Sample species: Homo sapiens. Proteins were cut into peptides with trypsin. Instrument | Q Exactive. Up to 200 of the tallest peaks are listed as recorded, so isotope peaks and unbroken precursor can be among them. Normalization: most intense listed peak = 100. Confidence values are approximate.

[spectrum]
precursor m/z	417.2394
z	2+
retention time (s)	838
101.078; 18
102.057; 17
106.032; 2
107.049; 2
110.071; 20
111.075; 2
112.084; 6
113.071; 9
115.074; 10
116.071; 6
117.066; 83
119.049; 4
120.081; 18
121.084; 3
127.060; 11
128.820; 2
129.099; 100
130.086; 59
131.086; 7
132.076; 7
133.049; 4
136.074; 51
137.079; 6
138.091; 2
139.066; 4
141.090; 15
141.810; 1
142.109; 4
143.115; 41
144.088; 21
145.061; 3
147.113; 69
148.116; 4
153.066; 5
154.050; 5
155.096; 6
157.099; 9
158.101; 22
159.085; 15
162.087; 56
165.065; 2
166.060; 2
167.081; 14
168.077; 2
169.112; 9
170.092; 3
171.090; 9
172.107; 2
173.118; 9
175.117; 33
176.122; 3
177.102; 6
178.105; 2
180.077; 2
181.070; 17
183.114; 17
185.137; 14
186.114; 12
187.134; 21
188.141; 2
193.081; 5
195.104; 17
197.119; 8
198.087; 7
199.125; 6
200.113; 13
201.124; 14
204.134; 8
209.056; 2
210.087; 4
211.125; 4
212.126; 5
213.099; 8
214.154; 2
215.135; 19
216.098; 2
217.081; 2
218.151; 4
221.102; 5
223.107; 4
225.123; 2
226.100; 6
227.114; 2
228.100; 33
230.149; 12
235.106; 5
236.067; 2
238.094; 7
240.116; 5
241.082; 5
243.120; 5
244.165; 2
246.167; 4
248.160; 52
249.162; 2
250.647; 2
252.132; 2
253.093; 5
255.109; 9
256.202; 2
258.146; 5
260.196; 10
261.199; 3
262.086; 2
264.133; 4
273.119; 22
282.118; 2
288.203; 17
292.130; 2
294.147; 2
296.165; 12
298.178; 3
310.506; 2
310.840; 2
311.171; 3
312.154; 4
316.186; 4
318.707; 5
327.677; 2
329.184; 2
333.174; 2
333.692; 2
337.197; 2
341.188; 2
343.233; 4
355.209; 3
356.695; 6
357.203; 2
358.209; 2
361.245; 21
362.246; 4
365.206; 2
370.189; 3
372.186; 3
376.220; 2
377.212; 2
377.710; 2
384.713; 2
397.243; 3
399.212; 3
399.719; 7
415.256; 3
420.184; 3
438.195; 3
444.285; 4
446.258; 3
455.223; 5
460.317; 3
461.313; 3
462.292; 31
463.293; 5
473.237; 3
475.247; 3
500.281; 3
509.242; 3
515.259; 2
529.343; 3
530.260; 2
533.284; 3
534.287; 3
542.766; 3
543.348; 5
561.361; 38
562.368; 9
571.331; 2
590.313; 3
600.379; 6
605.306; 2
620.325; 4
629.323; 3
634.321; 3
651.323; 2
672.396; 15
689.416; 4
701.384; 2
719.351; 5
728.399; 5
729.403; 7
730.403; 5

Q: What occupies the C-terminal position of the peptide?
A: Lysine (K)

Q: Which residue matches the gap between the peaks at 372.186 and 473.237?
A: The spacing of 101.051 matches threonine (T), whose residue mass is 101.048.

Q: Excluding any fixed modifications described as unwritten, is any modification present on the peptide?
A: Yes, this peptide carries carbamidomethylation on the N-terminus.

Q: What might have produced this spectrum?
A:
1. (cam)-SQVTLTK [90%]

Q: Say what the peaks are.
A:
- y1, 147.113
- y2, 248.160
- y3, 361.245
- y4, 462.292
- y5, 561.361
- y6, 689.416
- b1, 145.061
- b2, 273.119
- b3, 372.186
- b4, 473.237
- y1-17, 130.086
- y2-18, 230.149
- y3-18, 343.233
- y4-18, 444.285
- y5-18, 543.348
- y6-17, 672.396
- b2-18, 255.109
- b4-18, 455.223
- a1, 117.066
- int(TLT-18), 298.178
- int(QVT-18), 311.171
- int(TLT), 316.186
- int(QVT), 329.184
- int(VTLT), 415.256
- y1 isotope, 148.116
- y2 isotope, 249.162
- y3 isotope, 362.246
- y4 isotope, 463.293
- y5 isotope, 562.368

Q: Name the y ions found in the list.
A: y1, y2, y3, y4, y5 and y6.

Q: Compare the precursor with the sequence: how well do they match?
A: That is an error of -1.4 ppm, since the calculated m/z is 417.2400.

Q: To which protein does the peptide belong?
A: Protein SON (SON, P18583), residues 2167 to 2173.

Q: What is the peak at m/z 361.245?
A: The peak at m/z 361.245 is the ion y3, which here means the last 3 residues (LTK), charge 1+.